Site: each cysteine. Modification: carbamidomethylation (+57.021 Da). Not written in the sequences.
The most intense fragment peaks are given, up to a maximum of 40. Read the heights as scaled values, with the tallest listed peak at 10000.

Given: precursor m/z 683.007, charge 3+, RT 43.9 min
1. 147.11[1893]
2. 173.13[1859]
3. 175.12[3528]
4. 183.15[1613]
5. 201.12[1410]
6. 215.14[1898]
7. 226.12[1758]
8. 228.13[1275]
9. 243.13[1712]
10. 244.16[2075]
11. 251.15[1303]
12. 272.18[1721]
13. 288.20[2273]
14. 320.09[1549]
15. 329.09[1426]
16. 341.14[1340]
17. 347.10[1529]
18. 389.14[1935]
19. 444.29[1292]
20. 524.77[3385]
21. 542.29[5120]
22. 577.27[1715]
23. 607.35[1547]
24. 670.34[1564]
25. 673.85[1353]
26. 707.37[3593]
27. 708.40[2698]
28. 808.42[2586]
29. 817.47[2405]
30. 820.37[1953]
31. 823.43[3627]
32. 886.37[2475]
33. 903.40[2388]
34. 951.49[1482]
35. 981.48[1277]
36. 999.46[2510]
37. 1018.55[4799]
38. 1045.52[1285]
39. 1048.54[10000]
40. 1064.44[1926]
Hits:
* NSQGAQHYIPQDTYVVAR: probable
Formula: C89H135N27O29 | Monoisotopic mass: 2045.9919 Da | Share of listed intensity explained: 36% | Bonds covered: 8 of 17 | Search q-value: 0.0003 | Source protein: Uncharacterized protein (100122779, A0A7M6UG29) | Order not shown by the fragments: N1-Y8, V15-A17
Peak labels:
1. 147.11[1893] "n/a"
2. 173.13[1859] "n/a"
3. 175.12[3528] "y1+"
4. 183.15[1613] "n/a"
5. 201.12[1410] "n/a"
6. 215.14[1898] "n/a"
7. 226.12[1758] "n/a"
8. 228.13[1275] "n/a"
9. 243.13[1712] "n/a"
10. 244.16[2075] "n/a"
11. 251.15[1303] "n/a"
12. 272.18[1721] "n/a"
13. 288.20[2273] "n/a"
14. 320.09[1549] "n/a"
15. 329.09[1426] "n/a"
16. 341.14[1340] "int PQD"
17. 347.10[1529] "n/a"
18. 389.14[1935] "n/a"
19. 444.29[1292] "y4+"
20. 524.77[3385] "y9++"
21. 542.29[5120] "n/a"
22. 577.27[1715] "n/a"
23. 607.35[1547] "y5+"
24. 670.34[1564] "n/a"
25. 673.85[1353] "n/a"
26. 707.37[3593] "n/a"
27. 708.40[2698] "y6+"
28. 808.42[2586] "n/a"
29. 817.47[2405] "n/a"
30. 820.37[1953] "n/a"
31. 823.43[3627] "y7+"
32. 886.37[2475] "b8+"
33. 903.40[2388] "n/a"
34. 951.49[1482] "y8+"
35. 981.48[1277] "n/a"
36. 999.46[2510] "b9+"
37. 1018.55[4799] "n/a"
38. 1045.52[1285] "n/a"
39. 1048.54[10000] "y9+"
40. 1064.44[1926] "n/a"
Probably co-isolated: EGCPITPGASFTK, 2+, precursor 682.83. Ions: y1+ 147.11, b3+ 347.10, y7+ 707.37, y8+ 808.42, y10+ 1018.55

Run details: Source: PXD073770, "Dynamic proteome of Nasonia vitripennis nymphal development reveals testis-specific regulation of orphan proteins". The analysed material came from Nasonia vitripennis. Peptides were produced with trypsin as the protease. Spectra from Q Exactive HF.